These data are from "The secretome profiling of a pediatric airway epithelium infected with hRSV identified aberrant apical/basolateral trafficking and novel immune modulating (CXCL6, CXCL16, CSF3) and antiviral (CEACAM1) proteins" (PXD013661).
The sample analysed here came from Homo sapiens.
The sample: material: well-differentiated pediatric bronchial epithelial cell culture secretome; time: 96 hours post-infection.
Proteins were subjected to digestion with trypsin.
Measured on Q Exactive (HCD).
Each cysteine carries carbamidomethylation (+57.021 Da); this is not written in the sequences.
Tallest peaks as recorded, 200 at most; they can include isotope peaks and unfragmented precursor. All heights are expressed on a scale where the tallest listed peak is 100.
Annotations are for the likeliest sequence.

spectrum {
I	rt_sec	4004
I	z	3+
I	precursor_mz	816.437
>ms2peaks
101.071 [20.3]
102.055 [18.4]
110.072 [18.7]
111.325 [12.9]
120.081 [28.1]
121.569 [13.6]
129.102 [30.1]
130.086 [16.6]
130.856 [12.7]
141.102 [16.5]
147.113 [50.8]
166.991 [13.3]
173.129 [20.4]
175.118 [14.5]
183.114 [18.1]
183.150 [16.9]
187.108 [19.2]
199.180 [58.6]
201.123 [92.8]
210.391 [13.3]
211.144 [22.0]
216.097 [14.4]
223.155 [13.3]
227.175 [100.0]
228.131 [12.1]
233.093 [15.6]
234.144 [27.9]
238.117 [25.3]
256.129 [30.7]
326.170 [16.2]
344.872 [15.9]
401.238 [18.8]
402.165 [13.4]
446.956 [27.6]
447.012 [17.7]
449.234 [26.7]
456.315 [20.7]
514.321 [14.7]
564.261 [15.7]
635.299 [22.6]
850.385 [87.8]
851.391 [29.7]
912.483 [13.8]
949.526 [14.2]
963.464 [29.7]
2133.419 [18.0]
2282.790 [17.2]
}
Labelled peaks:
227.18 b(2)
850.39 y(8)
199.18 a(2)
147.11 y(1)
256.13 internal SPA
129.10 y(1)-H2O
851.39 y(8) isotope
963.46 y(9)
234.14 y(2)
449.23 y(4)
238.12 internal SPA-H2O
635.30 y(6)
101.07 imm(Q)
401.24 internal LISS
102.06 imm(E)
130.09 y(1)-NH3
564.26 y(5)
514.32 b(5)
What it could be:
1. LLISSLSESPASVSILSQADNTSK | very likely
Modifications: none | Bonds covered: 9 of 23 | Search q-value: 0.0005 | Protein: IgGFc-binding protein (FCGBP, Q9Y6R7) | Species: Homo sapiens | Precursor neutral mass: 2446.289 Da | Order not shown by the fragments: I3-S5, L6-I15, S17-Q18, N21-T22